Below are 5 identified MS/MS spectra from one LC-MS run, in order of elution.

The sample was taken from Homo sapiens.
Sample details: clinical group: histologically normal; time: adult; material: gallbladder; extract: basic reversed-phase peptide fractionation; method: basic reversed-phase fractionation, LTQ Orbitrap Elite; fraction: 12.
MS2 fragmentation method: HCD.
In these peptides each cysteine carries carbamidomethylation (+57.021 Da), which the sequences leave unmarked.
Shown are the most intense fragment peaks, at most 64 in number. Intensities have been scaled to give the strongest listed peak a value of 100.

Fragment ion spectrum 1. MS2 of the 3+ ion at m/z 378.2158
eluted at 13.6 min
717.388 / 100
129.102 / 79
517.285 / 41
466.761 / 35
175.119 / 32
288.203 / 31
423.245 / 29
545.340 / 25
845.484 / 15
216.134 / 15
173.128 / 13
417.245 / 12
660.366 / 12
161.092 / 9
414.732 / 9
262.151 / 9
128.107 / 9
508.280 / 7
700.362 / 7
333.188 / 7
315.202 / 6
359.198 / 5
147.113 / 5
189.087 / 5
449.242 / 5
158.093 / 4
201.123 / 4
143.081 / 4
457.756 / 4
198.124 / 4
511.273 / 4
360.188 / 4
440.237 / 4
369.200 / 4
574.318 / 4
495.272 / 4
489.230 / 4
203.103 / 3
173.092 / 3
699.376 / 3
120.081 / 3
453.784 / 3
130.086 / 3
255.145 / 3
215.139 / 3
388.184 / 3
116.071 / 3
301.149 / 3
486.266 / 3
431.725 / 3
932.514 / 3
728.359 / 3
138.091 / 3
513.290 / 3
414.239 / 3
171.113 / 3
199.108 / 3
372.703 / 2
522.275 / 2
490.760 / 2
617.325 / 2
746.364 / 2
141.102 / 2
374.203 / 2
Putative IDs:
  VTSKGDKELR: confident
Modifications: none
Observed mass: 1131.626 Da
Residues whose order the peaks leave open: none
Ion assignments: 717.388 = y6, 517.285 = y9^2, 466.761 = y8^2, 175.119 = y1, 288.203 = y2, 423.245 = y7^2, 545.340 = y4, 845.484 = y7, 216.134 = int. SK, 173.128 = a2, 417.245 = y3, 660.366 = y5, 161.092 = int. TS-28, 414.732 = y7-17^2, 508.280 = y9-18^2, 700.362 = y6-17, 359.198 = y6^2, 189.087 = int. TS, 158.093 = y1-17, 201.123 = b2, 457.756 = y8-18^2, 198.124 = int. SK-18, 388.184 = int. SKGD, 301.149 = int. KGD, 932.514 = y8, 414.239 = y7-18^2, 374.203 = int. TSKG

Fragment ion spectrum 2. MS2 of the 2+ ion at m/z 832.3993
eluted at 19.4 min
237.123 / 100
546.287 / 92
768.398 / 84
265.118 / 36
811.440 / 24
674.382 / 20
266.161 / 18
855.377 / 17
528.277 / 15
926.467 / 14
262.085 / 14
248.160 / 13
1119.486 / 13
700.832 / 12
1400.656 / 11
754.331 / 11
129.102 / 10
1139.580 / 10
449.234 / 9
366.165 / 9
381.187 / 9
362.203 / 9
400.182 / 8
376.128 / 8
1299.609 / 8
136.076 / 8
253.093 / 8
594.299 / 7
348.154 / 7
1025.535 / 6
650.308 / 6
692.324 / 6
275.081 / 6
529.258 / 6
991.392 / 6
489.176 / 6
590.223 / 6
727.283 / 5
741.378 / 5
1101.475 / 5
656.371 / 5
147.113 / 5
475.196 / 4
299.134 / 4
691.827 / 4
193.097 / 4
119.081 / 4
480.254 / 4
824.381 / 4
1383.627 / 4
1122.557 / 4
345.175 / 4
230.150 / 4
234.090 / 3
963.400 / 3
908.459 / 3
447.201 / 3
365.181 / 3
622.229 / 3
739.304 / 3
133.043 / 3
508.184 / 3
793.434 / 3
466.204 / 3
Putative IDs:
  TYTCNVNHKPSNTK: confident
Modifications: only the fixed ones
Observed mass: 1662.784 Da
Residues whose order the peaks leave open: T1-Y2, C4-V6
Ion assignments: 237.123 = a2, 546.287 = y5, 265.118 = b2, 811.440 = y7, 674.382 = y6, 266.161 = int. HK, 528.277 = y5-18, 262.085 = int. TC, 248.160 = y2, 129.102 = y1-18, 449.234 = y4, 366.165 = b3, 362.203 = y3, 400.182 = int. PSNT, 376.128 = int. TCN, 136.076 = imm(Y), 348.154 = b3-18, 692.324 = y12-17^2 isotope, 275.081 = int. CN, 529.258 = y5-17, 1101.475 = b9-17, 656.371 = y6-18, 147.113 = y1, 475.196 = int. TCNV, 299.134 = int. PSN, 691.827 = y12-17^2, 345.175 = y3-17, 230.150 = y2-18, 234.090 = int. TC-28, 908.459 = y8-17, 622.229 = b5-18, 739.304 = b6, 133.043 = imm(C(cam)), 508.184 = b4-18, 793.434 = y7-18

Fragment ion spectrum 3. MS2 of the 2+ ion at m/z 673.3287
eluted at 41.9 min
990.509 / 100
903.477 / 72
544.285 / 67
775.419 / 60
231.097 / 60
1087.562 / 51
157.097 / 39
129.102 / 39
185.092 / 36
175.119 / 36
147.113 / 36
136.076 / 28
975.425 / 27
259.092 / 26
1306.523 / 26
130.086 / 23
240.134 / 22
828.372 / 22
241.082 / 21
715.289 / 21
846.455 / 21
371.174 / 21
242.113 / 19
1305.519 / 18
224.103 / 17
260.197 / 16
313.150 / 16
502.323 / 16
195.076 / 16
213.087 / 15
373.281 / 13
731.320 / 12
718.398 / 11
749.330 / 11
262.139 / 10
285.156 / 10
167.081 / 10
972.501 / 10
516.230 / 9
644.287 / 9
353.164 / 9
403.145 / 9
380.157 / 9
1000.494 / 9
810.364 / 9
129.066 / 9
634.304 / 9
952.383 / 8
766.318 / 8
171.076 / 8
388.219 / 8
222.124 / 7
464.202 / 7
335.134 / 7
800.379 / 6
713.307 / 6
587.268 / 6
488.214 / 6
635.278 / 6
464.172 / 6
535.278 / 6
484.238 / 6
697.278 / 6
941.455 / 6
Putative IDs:
  EEPSGAGSEELIK: confident
Modifications: none
Observed mass: 1344.643 Da
Residues whose order the peaks leave open: none
Ion assignments: 990.509 = y10, 903.477 = y9, 544.285 = y11^2, 775.419 = y7, 231.097 = a2, 1087.562 = y11, 157.097 = int. PS-28, 129.102 = y1-18, 185.092 = int. PS, 147.113 = y1, 259.092 = b2, 130.086 = y1-17, 241.082 = b2-18, 715.289 = b8, 846.455 = y8, 242.113 = int. PSG, 224.103 = int. PSG-18, 260.197 = y2, 313.150 = int. PSGA, 502.323 = y4, 373.281 = y3, 718.398 = y6, 167.081 = int. PS-18, 972.501 = y10-18, 403.145 = int. GSEE, 129.066 = int. GA, 535.278 = y11-18^2, 697.278 = b8-18

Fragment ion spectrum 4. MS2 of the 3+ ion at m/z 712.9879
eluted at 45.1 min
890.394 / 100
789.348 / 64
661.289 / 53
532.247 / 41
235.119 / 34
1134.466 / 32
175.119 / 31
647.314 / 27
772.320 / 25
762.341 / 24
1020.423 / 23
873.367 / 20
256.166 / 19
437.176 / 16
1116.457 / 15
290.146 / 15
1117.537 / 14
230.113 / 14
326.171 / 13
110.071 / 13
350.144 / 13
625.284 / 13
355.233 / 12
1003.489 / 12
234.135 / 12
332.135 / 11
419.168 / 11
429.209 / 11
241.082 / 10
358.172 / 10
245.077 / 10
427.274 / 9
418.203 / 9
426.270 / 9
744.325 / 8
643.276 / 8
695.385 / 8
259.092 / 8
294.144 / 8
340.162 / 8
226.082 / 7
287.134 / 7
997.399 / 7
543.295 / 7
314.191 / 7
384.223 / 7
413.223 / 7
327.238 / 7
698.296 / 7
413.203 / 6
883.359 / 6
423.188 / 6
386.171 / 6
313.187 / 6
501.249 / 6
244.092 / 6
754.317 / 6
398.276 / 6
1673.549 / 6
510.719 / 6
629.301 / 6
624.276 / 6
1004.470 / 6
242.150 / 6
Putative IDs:
  HPN[Deamidated]SPLDEENLTQENQDR: confident
Modifications: deamidation on N3
Observed mass: 2135.942 Da
Residues whose order the peaks leave open: H1-P2, P5-L6
Ion assignments: 890.394 = y7, 789.348 = y6, 661.289 = y5, 532.247 = y4, 235.119 = b2, 1134.466 = b10, 175.119 = y1, 647.314 = b6, 772.320 = y6-17, 762.341 = b7, 1020.423 = b9, 873.367 = b8-18, 437.176 = b4, 1116.457 = b10-18, 290.146 = y2, 230.113 = int. TQ, 326.171 = int. PLD, 110.071 = imm(H), 350.144 = b3, 625.284 = int. PN[Deamidated]SPLD, 332.135 = b3-18, 419.168 = b4-18, 241.082 = int. EE-18, 245.077 = int. DE, 418.203 = y3, 744.325 = b7-18, 643.276 = y5-18, 259.092 = int. EE, 226.082 = int. EN-18, 698.296 = int. PLDEEN, 413.203 = int. N[Deamidated]SPL, 386.171 = y6-18^2, 244.092 = int. EN, 510.719 = b9^2, 629.301 = b6-18, 624.276 = b11^2

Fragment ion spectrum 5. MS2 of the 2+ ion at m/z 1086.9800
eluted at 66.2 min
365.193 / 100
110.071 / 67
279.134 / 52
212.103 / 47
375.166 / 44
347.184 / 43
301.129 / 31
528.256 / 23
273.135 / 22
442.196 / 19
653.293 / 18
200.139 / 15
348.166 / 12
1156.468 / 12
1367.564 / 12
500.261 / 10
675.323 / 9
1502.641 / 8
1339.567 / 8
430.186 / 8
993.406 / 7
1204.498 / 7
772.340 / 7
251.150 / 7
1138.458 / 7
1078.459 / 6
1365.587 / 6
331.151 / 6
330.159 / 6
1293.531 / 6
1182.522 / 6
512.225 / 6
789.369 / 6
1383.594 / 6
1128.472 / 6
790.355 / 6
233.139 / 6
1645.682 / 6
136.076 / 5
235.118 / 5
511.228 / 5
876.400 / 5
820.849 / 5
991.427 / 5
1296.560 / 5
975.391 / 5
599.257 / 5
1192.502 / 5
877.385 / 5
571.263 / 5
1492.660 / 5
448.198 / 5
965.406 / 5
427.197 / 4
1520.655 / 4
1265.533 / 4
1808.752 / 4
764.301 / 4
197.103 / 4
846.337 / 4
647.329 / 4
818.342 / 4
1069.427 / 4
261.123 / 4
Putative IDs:
  NLHYFNSDSFASHPNYPY: confident
Modifications: none
Observed mass: 2171.945 Da
Residues whose order the peaks leave open: N1-H3, F10-A11, P14-N15, P17-Y18
Ion assignments: 365.193 = b3, 110.071 = imm(H), 279.134 = y2, 212.103 = int. PN, 375.166 = int. PNY, 347.184 = b3-18, 301.129 = int. HY, 528.256 = b4, 273.135 = int. HY-28, 442.196 = y3, 653.293 = y5, 200.139 = a2, 348.166 = b3-17, 1367.564 = y12-17, 500.261 = a4, 675.323 = b5, 1502.641 = b13-18, 772.340 = b6-17, 251.150 = int. LH, 1078.459 = b9, 1365.587 = b12-18, 1182.522 = y10, 512.225 = int. HPNY, 789.369 = b6, 1383.594 = b12, 790.355 = y6, 1645.682 = y14, 136.076 = imm(Y), 235.118 = int. HP, 511.228 = b4-17, 876.400 = b7, 991.427 = b8, 1296.560 = b11, 877.385 = y7, 1492.660 = a13, 448.198 = int. HYF, 1520.655 = b13, 1808.752 = y15, 647.329 = a5, 261.123 = y2-18